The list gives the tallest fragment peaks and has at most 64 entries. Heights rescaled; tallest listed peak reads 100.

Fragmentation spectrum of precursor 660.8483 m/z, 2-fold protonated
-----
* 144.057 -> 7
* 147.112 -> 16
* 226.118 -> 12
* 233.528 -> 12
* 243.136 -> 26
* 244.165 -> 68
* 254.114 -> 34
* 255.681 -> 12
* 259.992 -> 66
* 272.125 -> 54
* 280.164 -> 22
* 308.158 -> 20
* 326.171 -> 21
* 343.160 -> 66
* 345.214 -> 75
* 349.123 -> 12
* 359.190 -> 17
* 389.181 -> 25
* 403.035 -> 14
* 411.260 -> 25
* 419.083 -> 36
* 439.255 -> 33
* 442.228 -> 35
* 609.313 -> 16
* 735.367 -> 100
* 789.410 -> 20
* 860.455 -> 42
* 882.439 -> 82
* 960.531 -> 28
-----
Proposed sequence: [Gln->pyro-Glu]-QTLLFSATMPTK (prob. 0.90)
Theoretical neutral mass: 1319.6795 Da; Precursor error: +1.9 ppm; Matched intensity: 37%; Bond coverage: 5 of 11; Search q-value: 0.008; Order not fixed by the main ion series: Q1-L3, S6-M9, P10-T11
Fragment annotation: 735.367 [y7], 882.439 [y8], 345.214 [y3], 439.255 [b4], 411.260 [a4], 326.171 [b3], 308.158 [b3-H2O], 147.112 [y1]

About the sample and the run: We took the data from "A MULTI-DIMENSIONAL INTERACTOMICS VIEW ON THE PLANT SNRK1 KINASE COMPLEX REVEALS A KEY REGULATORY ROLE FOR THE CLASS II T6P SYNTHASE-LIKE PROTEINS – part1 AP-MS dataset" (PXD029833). The sample was sourced from Arabidopsis thaliana. Proteins were cut into peptides with trypsin.